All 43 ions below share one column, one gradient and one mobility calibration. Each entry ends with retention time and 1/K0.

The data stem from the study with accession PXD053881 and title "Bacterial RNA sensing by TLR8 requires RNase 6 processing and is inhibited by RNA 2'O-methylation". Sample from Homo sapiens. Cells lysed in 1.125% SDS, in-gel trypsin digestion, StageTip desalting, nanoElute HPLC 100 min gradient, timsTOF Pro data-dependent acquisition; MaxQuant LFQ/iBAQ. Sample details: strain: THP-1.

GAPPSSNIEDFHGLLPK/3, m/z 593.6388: 63.1 min, 1/K0 0.862
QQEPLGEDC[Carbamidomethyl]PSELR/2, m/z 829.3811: 34.7 min, 1/K0 1.043
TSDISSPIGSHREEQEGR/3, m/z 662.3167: 12.5 min, 1/K0 0.868
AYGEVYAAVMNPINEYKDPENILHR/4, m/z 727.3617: 78.1 min, 1/K0 0.962
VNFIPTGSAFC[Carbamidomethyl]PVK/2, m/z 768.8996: 70.0 min, 1/K0 1.008
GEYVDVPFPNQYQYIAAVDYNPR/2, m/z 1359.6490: 83.8 min, 1/K0 1.330
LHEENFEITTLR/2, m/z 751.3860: 47.8 min, 1/K0 1.019
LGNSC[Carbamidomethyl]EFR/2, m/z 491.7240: 13.2 min, 1/K0 0.796
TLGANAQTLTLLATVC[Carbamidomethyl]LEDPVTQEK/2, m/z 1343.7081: 88.3 min, 1/K0 1.371
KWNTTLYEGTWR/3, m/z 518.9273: 49.7 min, 1/K0 0.783
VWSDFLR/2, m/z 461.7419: 63.3 min, 1/K0 0.822
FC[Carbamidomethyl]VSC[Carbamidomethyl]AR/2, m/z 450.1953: 14.7 min, 1/K0 0.778
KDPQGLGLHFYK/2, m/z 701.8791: 34.7 min, 1/K0 0.989
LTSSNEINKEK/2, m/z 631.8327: 6.5 min, 1/K0 0.978
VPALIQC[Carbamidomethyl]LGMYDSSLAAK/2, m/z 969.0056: 84.1 min, 1/K0 1.175
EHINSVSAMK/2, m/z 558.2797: 9.0 min, 1/K0 0.871
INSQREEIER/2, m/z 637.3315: 13.8 min, 1/K0 0.945
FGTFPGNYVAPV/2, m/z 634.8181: 77.7 min, 1/K0 0.924
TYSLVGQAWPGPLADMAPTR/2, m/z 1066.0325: 84.8 min, 1/K0 1.198
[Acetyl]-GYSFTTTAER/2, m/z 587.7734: 33.4 min, 1/K0 0.904
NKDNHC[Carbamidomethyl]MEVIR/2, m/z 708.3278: 8.4 min, 1/K0 0.968
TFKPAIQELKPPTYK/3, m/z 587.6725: 46.3 min, 1/K0 0.927
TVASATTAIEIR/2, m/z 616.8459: 38.9 min, 1/K0 0.918
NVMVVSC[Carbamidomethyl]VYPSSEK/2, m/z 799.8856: 48.8 min, 1/K0 1.024
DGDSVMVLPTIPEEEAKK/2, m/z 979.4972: 65.9 min, 1/K0 1.165
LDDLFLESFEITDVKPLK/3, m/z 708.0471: 87.3 min, 1/K0 0.939
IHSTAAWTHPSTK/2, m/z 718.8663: 9.1 min, 1/K0 1.002
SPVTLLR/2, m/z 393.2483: 31.1 min, 1/K0 0.765
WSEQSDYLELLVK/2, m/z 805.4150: 81.3 min, 1/K0 1.067
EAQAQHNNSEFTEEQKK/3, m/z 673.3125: 6.5 min, 1/K0 0.894
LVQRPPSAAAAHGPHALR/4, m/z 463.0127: 12.8 min, 1/K0 0.823
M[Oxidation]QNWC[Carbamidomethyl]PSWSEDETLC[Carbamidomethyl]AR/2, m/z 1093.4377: 64.0 min, 1/K0 1.173
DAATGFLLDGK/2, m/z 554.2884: 57.8 min, 1/K0 0.868
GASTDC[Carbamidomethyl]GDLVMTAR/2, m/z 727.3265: 31.9 min, 1/K0 1.007
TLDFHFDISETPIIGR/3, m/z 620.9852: 83.0 min, 1/K0 0.825
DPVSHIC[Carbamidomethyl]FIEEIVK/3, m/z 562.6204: 77.7 min, 1/K0 0.794
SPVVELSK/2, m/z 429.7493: 20.0 min, 1/K0 0.784
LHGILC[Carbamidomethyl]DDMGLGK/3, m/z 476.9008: 51.4 min, 1/K0 0.749
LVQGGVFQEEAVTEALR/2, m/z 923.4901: 71.4 min, 1/K0 1.110
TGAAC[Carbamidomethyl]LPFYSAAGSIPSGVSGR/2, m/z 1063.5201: 73.6 min, 1/K0 1.178
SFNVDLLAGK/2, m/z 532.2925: 63.9 min, 1/K0 0.860
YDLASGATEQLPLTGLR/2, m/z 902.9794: 74.5 min, 1/K0 1.096
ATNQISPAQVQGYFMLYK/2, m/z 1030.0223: 80.4 min, 1/K0 1.193